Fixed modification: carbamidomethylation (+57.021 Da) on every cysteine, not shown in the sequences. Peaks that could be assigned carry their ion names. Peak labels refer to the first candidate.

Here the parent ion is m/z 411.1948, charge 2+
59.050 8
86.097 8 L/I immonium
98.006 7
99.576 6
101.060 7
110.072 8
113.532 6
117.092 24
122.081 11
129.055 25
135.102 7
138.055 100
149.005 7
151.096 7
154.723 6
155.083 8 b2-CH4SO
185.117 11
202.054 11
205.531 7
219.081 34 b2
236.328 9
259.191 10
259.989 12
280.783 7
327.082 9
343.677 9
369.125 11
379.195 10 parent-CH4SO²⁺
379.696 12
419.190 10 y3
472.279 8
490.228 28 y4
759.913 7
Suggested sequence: AM[+15.9949]IAERD
Reliability: very strong, 98%
Monoisotopic mass: 820.3749 Da
Cleavages seen: 3 of 6
Protein: 3-hydroxyacyl-[acyl-carrier-protein] dehydratase FabZ (fabZ, O25928)
Protein's organism: Helicobacter pylori
Residues whose order the peaks leave open: A1-M2, E5-D7

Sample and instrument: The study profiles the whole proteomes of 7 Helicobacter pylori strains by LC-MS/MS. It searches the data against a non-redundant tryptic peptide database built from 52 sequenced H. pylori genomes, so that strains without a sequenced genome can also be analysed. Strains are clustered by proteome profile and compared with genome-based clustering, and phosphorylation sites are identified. Sample details: organism: Helicobacter pylori. The digestion used trypsin.